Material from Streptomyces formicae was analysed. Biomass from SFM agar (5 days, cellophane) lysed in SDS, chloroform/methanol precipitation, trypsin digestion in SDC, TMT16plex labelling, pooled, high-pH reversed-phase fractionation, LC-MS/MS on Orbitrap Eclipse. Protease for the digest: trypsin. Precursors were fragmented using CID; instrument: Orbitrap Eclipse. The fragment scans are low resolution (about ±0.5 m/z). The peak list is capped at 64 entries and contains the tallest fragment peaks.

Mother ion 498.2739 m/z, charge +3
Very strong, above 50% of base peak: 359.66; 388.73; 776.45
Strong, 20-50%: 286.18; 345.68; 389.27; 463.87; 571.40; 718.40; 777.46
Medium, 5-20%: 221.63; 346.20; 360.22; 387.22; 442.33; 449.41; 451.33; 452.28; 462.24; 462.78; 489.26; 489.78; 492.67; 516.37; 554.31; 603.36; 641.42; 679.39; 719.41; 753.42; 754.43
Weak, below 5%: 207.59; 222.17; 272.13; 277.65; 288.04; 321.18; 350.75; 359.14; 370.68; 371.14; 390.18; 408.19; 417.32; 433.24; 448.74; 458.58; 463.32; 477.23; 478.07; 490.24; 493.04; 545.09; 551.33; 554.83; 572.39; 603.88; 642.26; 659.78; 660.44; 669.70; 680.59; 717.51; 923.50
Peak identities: 417.32 y3 +ELR; 554.31 y4 +H; 641.42 y5 +S; 321.18 y5^2; 370.68 y6^2 +V; 286.18 y7^3 +D; 551.33 b2 +(tmtpro)-FV; 753.42 b4 +SD; 603.36 b8^2; 462.78 y8-18^2; 642.26 y5+i; 754.43 b4+i
Likeliest peptide: (tmtpro)-FVSDVSHELR, 0.90
Modifications: a TMTpro tag on the N-terminus
Theoretical neutral mass: 1491.8006 Da
Bond coverage: 7 of 9
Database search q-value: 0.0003
Neutral mass: 1491.800 Da